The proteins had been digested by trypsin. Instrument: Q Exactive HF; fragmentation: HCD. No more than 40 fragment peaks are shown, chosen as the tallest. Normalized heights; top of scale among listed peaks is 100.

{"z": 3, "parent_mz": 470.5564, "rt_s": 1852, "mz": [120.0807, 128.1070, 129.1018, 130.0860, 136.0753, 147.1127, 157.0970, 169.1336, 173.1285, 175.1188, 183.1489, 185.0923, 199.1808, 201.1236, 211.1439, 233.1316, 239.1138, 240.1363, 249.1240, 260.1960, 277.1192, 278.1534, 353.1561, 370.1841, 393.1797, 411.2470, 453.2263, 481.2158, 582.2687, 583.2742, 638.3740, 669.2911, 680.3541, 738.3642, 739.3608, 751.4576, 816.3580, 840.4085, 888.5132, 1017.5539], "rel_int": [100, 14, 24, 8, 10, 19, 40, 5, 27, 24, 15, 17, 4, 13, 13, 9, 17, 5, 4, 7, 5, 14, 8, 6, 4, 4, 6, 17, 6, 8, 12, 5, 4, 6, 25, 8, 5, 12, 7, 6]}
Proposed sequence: THNQLFEFDMK
ID confidence: 0.99
Molecular formula: C63H92N16O19S
Mass error: +2.0 ppm
Bond coverage: 8 of 10
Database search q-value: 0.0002
Measured neutral mass: 1408.647 Da
Peak labels: 120.0807: imm F, 129.1018: y1-H2O, 130.0860: y1-NH3, 147.1127: y1, 239.1138: b2, 278.1534: y2, 353.1561: b3, 393.1797: y3, 481.2158: b4, 669.2911: y5, 816.3580: y6